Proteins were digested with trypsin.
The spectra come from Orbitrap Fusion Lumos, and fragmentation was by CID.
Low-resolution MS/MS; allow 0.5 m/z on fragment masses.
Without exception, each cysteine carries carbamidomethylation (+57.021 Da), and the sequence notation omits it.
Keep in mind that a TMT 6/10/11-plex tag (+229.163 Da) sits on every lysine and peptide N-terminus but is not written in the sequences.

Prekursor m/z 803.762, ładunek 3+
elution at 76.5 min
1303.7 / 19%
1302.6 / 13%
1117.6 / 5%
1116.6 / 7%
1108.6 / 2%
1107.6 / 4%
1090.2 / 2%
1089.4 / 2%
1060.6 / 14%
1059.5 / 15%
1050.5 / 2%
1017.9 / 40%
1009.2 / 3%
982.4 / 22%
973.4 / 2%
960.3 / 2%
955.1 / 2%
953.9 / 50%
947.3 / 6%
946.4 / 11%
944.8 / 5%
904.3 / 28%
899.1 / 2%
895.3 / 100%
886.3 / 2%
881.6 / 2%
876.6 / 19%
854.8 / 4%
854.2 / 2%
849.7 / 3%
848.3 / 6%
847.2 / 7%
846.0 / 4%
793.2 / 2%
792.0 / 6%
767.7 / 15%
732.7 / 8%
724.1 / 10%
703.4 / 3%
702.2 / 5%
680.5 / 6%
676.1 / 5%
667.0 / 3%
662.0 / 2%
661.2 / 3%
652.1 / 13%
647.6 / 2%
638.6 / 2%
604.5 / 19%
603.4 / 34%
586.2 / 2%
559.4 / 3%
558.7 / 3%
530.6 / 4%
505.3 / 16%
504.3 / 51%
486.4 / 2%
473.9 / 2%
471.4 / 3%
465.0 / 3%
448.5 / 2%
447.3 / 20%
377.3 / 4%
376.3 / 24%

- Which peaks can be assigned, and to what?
  376.3: y1, 447.3: y2, 504.3: y3, 603.4: y4, 1050.5: y8, 1107.6: y9, 676.1: y11++, 732.7: y12++, 471.4: b3, 586.2: b4, 946.4: b7, 1059.5: b8, 1116.6: b9, 1302.6: b10, 652.1: b10++, 680.5: b11++, 904.3: b15++, 953.9: b16++, 982.4: b17++, 1017.9: b18++, 486.4: y3-H2O, 895.3: b15-H2O++, 724.1: b12++ or y12-NH3++, 377.3: y1 M+1, 448.5: y2 M+1, 505.3: y3 M+1, 947.3: b7 M+1, 1108.6: y9 M+1, 1117.6: b9 M+1

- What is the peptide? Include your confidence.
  {"AAVDCTVLGWGSCTVVGAK": "99%"}

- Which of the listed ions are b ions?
  b3, b4, b7, b8, b9, b10, b11, b15, b16, b17 and b18.

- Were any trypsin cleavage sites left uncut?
  No missed sites.

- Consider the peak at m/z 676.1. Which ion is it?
  That peak, m/z 676.1, is y11++: the last 11 residues (GWGSCTVVGAK), charge 2+.